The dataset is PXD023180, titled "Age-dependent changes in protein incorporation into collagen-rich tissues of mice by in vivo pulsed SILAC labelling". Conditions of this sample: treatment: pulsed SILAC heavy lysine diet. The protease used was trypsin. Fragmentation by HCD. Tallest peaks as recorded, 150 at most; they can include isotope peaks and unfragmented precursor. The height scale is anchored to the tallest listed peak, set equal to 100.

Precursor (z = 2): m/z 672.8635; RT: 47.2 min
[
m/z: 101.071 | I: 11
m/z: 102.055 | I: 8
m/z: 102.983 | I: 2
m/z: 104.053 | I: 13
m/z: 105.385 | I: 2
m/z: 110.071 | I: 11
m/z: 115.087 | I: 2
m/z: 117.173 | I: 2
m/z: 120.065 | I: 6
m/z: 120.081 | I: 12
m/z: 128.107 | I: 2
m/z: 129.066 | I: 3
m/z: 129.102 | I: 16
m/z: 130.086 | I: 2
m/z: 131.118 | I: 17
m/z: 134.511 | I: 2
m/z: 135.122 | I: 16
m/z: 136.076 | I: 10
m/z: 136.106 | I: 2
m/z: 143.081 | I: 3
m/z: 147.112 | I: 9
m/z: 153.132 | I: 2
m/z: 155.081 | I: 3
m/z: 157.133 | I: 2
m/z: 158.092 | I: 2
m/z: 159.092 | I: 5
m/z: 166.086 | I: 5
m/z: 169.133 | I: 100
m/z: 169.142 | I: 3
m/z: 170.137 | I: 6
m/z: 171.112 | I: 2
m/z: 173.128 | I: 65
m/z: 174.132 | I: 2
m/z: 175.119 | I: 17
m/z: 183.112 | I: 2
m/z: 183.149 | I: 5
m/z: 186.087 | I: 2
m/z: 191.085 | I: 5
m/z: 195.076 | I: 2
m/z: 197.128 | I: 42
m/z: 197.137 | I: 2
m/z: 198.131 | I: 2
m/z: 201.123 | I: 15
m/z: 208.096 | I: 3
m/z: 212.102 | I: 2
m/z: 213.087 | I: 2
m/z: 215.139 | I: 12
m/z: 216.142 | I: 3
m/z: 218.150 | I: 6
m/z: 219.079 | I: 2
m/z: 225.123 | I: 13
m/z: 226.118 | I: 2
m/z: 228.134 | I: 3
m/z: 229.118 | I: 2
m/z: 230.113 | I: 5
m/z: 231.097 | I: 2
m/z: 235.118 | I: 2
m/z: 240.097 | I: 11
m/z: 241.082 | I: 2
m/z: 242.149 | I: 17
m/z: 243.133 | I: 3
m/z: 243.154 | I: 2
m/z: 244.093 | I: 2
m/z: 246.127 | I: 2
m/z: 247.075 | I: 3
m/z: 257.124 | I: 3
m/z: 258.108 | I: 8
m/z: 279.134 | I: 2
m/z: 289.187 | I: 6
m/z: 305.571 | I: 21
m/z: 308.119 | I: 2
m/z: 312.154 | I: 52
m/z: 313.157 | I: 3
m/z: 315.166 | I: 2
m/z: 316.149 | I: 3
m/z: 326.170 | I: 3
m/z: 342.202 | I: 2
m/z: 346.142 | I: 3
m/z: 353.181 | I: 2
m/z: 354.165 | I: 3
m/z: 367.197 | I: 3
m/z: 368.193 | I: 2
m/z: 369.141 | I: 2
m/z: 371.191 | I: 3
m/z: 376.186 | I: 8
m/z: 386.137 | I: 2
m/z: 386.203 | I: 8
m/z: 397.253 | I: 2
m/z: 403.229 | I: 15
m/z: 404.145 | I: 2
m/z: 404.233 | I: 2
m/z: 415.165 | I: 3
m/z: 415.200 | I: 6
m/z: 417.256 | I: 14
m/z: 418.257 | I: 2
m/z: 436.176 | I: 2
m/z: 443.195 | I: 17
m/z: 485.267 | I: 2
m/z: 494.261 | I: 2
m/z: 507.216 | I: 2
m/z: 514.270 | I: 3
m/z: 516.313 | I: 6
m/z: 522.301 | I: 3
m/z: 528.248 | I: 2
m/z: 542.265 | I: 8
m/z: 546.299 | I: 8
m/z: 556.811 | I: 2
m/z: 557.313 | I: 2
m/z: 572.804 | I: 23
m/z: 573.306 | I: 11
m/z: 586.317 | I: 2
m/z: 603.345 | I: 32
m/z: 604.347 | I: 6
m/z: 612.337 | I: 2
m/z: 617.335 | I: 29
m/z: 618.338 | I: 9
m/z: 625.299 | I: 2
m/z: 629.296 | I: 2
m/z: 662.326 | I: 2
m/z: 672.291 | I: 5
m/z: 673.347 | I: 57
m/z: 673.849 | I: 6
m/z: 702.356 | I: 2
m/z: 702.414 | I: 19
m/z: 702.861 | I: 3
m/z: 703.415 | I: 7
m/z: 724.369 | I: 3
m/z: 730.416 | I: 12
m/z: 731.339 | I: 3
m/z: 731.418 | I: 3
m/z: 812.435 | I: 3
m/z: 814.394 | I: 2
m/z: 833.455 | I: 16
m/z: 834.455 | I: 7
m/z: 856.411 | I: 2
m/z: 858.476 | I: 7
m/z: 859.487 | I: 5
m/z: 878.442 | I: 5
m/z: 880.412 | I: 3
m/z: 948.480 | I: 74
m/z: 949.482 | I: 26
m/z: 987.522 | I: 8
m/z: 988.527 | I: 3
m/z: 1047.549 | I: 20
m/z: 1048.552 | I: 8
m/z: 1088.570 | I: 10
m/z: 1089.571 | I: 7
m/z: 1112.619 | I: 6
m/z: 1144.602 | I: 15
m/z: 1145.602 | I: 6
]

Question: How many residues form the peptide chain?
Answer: 13 residues in total.

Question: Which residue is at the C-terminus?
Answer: K = lysine.

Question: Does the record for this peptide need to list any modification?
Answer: No modifications to list.

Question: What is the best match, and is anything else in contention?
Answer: SIPVDMVSINAAK
Match probability: 0.99

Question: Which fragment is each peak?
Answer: 948.480 = y_9, 173.128 = a_2, 312.154 = internal PVD, 603.345 = y_6, 949.482 = y_9 isotope, 572.804 = y_11++, 1047.549 = y_10, 702.414 = y_7, 443.195 = internal PVDM, 129.102 = y_1-H2O, 833.455 = y_8, 403.229 = y_4, 201.123 = b_2, 1144.602 = y_11, 104.053 = imm(M), 573.306 = y_11++ isotope, 147.112 = y_1, 542.265 = internal PVDMV, 386.203 = y_4-NH3, 1048.552 = y_10 isotope, 834.455 = y_8 isotope, 703.415 = y_7 isotope, 1145.602 = y_11 isotope, 516.313 = y_5, 289.187 = y_3, 218.150 = y_2, 604.347 = y_6 isotope, 313.157 = internal PVD isotope, 257.124 = internal NAA, 346.142 = internal VDM, 724.369 = b_7-H2O, 130.086 = y_1-NH3, 183.112 = b_2-H2O, 315.166 = internal SIN, 494.261 = b_5-H2O, 404.233 = y_4 isotope, 629.296 = internal PVDMVS, 625.299 = b_6-H2O, 174.132 = a_2 isotope, 586.317 = y_6-NH3